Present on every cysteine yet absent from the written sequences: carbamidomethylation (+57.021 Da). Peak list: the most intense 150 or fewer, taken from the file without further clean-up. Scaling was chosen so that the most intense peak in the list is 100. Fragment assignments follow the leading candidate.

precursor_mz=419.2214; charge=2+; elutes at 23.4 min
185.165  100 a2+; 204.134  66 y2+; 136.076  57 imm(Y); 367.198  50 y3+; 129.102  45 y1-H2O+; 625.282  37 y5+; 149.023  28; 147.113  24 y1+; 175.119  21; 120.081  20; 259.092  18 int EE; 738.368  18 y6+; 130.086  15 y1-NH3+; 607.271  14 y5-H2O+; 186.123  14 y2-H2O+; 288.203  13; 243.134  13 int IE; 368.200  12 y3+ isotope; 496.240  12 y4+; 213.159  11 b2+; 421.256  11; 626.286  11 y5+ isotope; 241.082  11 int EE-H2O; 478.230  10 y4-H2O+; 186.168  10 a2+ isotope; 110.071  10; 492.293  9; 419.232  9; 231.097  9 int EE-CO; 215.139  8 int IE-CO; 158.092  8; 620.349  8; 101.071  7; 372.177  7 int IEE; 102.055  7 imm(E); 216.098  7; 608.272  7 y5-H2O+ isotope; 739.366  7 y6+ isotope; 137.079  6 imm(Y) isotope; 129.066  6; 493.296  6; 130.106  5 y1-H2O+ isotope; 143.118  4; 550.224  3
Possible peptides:
* VIEEYGK (0.99)
Precursor mass error: +0.3 ppm; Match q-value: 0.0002

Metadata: Species of origin: Synechococcus elongatus PCC 7942 = FACHB-805. The study examines how thylakoid membranes and photosynthetic complexes are formed in the cyanobacterium Synechococcus elongatus PCC 7942. Thylakoid biogenesis was modulated by light: cultures were grown 14 days under growth light or high light, then the high-light culture was moved to low light for 5 days. Thylakoid membrane proteomes were compared across these stages by label-free quantification. Isolated thylakoid membranes digested in-solution with trypsin (Rapigest, ammonium bicarbonate), C18 StageTip desalting; nanoLC-MS/MS on a Q Exactive in data-dependent top-10 mode; label-free quantification in Progenesis QI. The digesting enzyme was trypsin. For these measurements the instrument was Q Exactive.